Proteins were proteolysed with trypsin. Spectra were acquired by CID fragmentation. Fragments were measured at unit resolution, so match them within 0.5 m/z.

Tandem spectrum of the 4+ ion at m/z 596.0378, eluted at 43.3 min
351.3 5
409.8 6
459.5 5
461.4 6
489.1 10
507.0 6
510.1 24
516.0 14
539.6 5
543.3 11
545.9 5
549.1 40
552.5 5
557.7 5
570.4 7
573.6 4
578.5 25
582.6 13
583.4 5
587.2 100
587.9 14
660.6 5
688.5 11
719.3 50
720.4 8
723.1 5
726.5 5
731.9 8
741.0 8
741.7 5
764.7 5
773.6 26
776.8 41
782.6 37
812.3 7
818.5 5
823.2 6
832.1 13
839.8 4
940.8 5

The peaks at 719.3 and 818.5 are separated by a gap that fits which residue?
Gap: 99.2 | Match: valine (V) | Residue mass: 99.1

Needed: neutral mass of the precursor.
In daltons, 2380.122, from (m/z − 1.00728) × 4.

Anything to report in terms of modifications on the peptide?
No modifications to list.

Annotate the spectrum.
{"409.8": "y7^2", "461.4": "y4", "688.5": "b12^2", "719.3": "y6", "720.4": "y6 M+1", "731.9": "b13^2", "773.6": "b14-H2O^2", "782.6": "b14^2", "818.5": "y7", "832.1": "b15^2"}

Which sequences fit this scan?
TNKDESVEKNTESTVEETNVK 0.99

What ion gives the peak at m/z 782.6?
The peak at m/z 782.6 is the ion b14^2, which here means the first 14 residues (TNKDESVEKNTEST), charge 2+.